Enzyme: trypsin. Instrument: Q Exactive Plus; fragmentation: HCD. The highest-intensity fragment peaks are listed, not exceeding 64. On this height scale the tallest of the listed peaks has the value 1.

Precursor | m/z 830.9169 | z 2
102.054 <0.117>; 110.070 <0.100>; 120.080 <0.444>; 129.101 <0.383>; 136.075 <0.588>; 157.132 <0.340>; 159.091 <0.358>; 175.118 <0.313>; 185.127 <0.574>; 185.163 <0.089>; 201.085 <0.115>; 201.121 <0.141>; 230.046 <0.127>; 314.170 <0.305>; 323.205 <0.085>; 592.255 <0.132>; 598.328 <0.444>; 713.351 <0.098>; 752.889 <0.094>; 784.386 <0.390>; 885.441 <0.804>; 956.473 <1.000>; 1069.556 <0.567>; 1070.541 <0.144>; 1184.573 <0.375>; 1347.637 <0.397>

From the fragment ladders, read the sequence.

For precursor m/z 830.9169 and charge 2+: neutral mass 1659.819 Da.

y ladder as read from the C-terminus, with water plus a proton (19.018) as the base:
y1 175.118: +156.100 = R
y 598.328: +423.210 = a gap (residues unknown)
y 713.351: +115.023 = D
y 784.386: +71.035 = A
y 885.441: +101.055 = T
y 956.473: +71.032 = A
y 1069.556: +113.083 = L/I
y 1184.573: +115.017 = D
y 1347.637: +163.064 = Y
From the last y ion to the intact peptide (MH+): 313.19 = a gap (residues unknown)

The b-ion series, read from the N-terminus, with a start of 1.007 (one proton):
b2 185.127: +184.120 = a gap, perhaps A + L/I
b3 314.170: +129.043 = E
b5 592.255: +278.085 = a gap, perhaps D + Y, or M + M(+15.99)

Reading, N- to C-terminus: {184.120}EYDLATAD{423.210}R (unresolved stretches are given as masses). L stands for leucine or isoleucine, which have the same mass.

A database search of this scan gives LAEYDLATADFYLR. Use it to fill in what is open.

184.120: LA, 184.121 by calculation
423.210: FYL, 423.216 by calculation
The whole peptide comes to 1659.814 Da, against 1659.819 measured.

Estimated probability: 0.99
Identified fragments:
102.054 Imm-E
120.080 Imm-F
136.075 Imm-Y
157.132 a2
175.118 y1
185.127 b2
201.085 AE internal
314.170 b3
592.255 b5
598.328 y4
713.351 y5
784.386 y6
885.441 y7
956.473 y8
1069.556 y9
1184.573 y10
1347.637 y11